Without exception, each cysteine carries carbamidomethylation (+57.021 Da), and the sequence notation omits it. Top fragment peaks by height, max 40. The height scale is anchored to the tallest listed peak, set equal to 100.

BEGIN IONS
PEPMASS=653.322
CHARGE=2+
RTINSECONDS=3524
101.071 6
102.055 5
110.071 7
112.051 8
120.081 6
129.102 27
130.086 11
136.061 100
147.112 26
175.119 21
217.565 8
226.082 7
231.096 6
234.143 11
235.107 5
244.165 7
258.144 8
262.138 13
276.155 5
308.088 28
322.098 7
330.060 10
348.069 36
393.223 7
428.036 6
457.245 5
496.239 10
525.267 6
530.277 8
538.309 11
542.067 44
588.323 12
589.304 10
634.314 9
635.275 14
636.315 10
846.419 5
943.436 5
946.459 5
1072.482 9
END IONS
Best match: TEERAELNESK
Confidence: 0.90
Chemical formula: C52H88N16O23; Monoisotopic mass: 1304.6208 Da; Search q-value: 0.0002; Precursor neutral mass: 1304.629 Da
Annotation: 147.112 -> y1 | 234.143 -> y2 | 231.096 -> b2 | 943.436 -> b8 | 1072.482 -> b9 | 129.102 -> y1-H2O | 130.086 -> y1-NH3 | 102.055 -> imm E

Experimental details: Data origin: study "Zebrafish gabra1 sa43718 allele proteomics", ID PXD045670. The sample was taken from Danio rerio. Sample conditions: material: whole brain homogenate. Digestion protease: trypsin. Recorded on Q Exactive.